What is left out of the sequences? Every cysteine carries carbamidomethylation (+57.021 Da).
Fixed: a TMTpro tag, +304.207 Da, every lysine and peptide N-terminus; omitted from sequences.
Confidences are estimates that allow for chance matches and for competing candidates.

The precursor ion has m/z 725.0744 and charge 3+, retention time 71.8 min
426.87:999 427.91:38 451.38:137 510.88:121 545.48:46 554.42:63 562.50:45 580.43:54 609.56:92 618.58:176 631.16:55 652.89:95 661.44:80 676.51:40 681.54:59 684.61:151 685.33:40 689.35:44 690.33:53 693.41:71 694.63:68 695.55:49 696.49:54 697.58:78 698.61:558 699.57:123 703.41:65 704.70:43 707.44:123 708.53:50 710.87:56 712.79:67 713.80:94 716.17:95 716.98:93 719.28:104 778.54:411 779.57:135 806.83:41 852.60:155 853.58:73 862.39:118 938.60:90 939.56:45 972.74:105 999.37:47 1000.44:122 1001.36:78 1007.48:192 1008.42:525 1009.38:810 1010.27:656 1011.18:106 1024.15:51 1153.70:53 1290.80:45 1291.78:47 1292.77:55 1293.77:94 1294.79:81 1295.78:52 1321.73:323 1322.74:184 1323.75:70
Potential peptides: {"KDPASQCPTEK": "near certain, 99%"}
Monoisotopic mass: 2172.2030 Da | Precursor error: -0.8 ppm | Intensity explained: 44% | Bonds covered: 8 of 10 | Protein match: Transcription regulator protein BACH1 (BACH1, O14867) | Precursor neutral mass: 2172.201 Da | Order taken from the database: K1-D2, P3-A4
Fragment annotation:
* 426.87 = b2++
* 698.61 = b7++
* 778.54 = y4
* 1321.73 = y9
* 1322.74 = y9 isotope
* 618.58 = b6++
* 852.60 = b2
* 451.38 = y1
* 779.57 = y4 isotope
* 510.88 = b4++
* 862.39 = b10++
* 609.56 = b6-H2O++
* 938.60 = y5
* 661.44 = y9++
* 853.58 = b2 isotope
* 554.42 = b5++
* 681.54 = y3
* 580.43 = y2
* 1153.70 = y7
* 939.56 = y5 isotope

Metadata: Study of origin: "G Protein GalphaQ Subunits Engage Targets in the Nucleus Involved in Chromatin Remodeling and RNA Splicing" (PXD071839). The sample was prepared from Homo sapiens. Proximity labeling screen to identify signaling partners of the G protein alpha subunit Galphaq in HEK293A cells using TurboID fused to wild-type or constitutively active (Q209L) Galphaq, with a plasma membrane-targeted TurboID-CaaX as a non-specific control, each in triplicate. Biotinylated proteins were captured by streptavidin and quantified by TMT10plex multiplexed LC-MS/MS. Digestion was done with trypsin. The fragmentation method was CID, and the measurements were made on Orbitrap Fusion. Expect fragment mass errors of up to 0.5 m/z.